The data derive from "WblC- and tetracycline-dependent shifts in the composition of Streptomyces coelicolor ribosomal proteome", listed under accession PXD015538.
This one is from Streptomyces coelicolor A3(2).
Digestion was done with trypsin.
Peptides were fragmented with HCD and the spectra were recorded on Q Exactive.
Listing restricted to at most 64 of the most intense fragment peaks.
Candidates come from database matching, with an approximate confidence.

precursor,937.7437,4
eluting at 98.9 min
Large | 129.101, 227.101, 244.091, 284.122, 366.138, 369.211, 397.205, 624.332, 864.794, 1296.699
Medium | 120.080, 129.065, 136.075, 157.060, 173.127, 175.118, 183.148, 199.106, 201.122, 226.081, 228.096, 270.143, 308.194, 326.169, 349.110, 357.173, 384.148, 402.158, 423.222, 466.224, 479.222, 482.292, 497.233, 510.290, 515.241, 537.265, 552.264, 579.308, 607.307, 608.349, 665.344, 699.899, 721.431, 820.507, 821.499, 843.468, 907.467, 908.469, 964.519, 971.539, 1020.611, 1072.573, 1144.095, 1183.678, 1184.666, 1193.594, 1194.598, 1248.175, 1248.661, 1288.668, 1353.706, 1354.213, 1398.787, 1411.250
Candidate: SSSISAPEGIINPPIDELLEATDSKYSLVIYAAKR, 90%
Modified residues: none; Precursor error: -4.3 ppm; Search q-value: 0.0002; Precursor neutral mass: 3746.946 Da; Residues whose order the peaks leave open: S1-A6, P7-I11, P14-L18, L19-E20, A21-D23, S24-K25, S27-L28, Y31-K34
Matched peaks: 175.118 -> y1 | 608.349 -> y5 | 721.431 -> y6 | 820.507 -> y7 | 1020.611 -> y9 | 1183.678 -> y10 | 1398.787 -> y12 | 699.899 -> y12^2 | 843.468 -> y15^2 | 964.519 -> y17^2 | 1248.175 -> y22^2 | 1296.699 -> y23^2 | 864.794 -> y23^3 | 1353.706 -> y24^2 | 1072.573 -> y29^3 | 157.060 -> b2-H2O | 244.091 -> b3-H2O | 357.173 -> b4-H2O | 515.241 -> b6-H2O | 284.122 -> internal-PEG | 308.194 -> internal-PPI | 326.169 -> internal-PID | 369.211 -> internal-ISAP | 397.205 -> internal-PEGI | 423.222 -> internal-PPID | 466.224 -> internal-SKYS | 510.290 -> internal-PEGII | 552.264 -> internal-PPIDE | 624.332 -> internal-PEGIIN | 665.344 -> internal-PPIDEL | 136.075 -> immonium Y | 1354.213 -> y24^2 iso1